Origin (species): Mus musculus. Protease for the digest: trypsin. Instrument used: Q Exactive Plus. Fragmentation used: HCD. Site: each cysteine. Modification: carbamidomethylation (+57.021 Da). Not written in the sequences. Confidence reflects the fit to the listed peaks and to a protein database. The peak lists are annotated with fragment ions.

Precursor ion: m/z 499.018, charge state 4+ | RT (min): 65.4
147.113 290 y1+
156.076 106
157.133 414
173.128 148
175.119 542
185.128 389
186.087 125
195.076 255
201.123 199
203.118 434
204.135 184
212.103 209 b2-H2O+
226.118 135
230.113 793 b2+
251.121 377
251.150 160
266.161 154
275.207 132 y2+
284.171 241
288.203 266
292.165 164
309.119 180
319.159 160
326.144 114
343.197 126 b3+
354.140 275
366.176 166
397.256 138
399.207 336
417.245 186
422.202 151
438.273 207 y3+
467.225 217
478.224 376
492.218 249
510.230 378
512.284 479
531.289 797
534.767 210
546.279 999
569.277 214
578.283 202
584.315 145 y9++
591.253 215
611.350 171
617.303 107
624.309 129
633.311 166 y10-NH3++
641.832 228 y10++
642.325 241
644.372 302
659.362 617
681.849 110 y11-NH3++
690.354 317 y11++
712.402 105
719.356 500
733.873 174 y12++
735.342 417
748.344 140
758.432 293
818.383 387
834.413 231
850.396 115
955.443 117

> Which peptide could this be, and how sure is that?
- TQIALSPN(deam)NHEVHIYKK - strong
- TQIALSPNN(deam)HEVHIYKK - very weak